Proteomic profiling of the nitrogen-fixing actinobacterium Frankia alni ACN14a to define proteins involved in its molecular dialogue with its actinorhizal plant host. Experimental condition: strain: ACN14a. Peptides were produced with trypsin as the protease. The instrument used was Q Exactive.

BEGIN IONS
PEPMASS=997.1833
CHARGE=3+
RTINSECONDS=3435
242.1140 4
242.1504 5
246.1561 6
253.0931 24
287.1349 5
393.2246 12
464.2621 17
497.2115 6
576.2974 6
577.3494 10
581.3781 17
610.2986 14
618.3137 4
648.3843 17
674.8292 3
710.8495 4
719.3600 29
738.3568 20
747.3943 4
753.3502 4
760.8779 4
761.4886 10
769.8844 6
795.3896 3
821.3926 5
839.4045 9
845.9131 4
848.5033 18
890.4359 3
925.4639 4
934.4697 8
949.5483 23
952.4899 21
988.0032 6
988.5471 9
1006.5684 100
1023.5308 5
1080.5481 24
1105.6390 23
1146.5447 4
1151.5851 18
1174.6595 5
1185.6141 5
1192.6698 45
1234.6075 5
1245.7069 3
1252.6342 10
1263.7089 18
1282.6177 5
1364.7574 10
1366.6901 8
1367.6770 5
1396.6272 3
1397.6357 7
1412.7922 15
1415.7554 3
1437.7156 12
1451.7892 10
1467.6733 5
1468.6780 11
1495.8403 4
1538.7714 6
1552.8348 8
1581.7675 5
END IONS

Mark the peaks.
242.1504 (LQ internal), 246.1561 (y2), 253.0931 (b2), 287.1349 (ATN internal), 393.2246 (y3), 464.2621 (y4), 497.2115 (b4), 576.2974 (b10^2), 577.3494 (y5), 610.2986 (b5), 648.3843 (y6), 710.8495 (b13-NH3^2), 719.3600 (b13^2), 738.3568 (b6), 760.8779 (b14-H2O^2), 769.8844 (b14^2), 821.3926 (b7-H2O), 839.4045 (b7), 848.5033 (y8), 890.4359 (b17-H2O^2), 949.5483 (y9), 952.4899 (b8), 1006.5684 (y10), 1080.5481 (b9), 1105.6390 (y11), 1151.5851 (b10), 1174.6595 (y12-H2O), 1192.6698 (y12), 1245.7069 (y13-H2O), 1252.6342 (b11), 1263.7089 (y13), 1364.7574 (y14), 1437.7156 (b13), 1451.7892 (y15), 1538.7714 (b14), 1552.8348 (y16)

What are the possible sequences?
HDPFLQTLQATNATSTASVGTSIAIAFAR
Probability: 99%